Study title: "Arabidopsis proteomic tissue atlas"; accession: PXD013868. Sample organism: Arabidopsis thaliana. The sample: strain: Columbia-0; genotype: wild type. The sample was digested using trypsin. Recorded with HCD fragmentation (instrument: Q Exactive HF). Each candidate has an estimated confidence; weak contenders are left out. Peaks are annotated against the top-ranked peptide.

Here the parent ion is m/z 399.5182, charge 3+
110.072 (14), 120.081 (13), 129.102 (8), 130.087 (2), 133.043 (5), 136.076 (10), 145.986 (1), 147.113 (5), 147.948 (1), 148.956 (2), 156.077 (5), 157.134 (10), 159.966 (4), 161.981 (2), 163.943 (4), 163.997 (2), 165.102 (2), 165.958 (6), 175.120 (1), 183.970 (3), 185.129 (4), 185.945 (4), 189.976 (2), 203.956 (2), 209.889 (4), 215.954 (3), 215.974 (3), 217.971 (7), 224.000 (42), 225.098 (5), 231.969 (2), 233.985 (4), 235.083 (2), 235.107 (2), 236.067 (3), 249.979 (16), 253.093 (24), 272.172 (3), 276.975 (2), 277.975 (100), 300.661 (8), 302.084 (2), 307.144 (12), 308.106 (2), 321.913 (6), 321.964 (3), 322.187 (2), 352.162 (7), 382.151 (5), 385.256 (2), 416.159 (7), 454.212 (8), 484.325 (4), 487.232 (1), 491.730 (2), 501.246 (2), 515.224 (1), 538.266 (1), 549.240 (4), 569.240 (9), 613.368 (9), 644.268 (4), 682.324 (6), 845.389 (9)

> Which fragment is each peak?
147.11: y1; 307.14: y2; 454.21: y3; 569.24: y4; 682.32: y5; 845.39: y6; 491.73: y7^2+; 549.24: y8^2+; 352.16: b3; 515.22: b4; 129.10: y1-H2O; 130.09: y1-NH3; 487.23: a4; 416.16: internal N(+0.98)HY; 110.07: Imm-H; 120.08: Imm-F; 133.04: Imm-C(cam); 136.08: Imm-Y

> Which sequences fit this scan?
VN(+0.98)HYLDFC(+57.02)K
Assignment confidence: almost certain
Other contenders: none found